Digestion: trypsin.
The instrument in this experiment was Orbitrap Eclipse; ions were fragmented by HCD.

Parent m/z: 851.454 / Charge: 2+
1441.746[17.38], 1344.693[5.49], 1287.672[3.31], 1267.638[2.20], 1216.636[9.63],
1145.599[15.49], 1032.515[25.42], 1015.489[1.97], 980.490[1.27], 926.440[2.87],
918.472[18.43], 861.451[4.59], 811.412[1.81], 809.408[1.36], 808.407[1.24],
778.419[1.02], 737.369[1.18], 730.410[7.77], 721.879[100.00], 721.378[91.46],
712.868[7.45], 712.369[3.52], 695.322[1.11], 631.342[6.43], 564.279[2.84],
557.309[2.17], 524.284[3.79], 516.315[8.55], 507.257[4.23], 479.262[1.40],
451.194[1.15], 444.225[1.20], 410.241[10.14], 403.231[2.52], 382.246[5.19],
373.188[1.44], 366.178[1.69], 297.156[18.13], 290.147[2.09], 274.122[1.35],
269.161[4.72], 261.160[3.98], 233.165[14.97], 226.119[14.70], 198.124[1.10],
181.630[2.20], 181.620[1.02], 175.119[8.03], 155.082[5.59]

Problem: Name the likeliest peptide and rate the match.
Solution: FIPGAALNGMVDLLDR, 99%

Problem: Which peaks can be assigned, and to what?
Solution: int PG (155.08); y1 (175.12); int PGA (226.12); a2 (233.17); b2 (261.16); y2 (290.15); int PGAA (297.16); y3 (403.23); int PGAAL (410.24); y4 (516.32); int PGAALN (524.28); b6 (557.31); y5 (631.34); y14-18^2 (712.37); y14-17^2 (712.87); y14^2 (721.38); y14^2 isotope (721.88); y6 (730.41); y7 (861.45); y8 (918.47); y9-17 (1015.49); y9 (1032.52); y10 (1145.60); y11 (1216.64); y12 (1287.67); y13 (1344.69); y14 (1441.75)

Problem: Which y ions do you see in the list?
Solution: y1, y2, y3, y4, y5, y6, y7, y8, y9, y10, y11, y12, y13 and y14.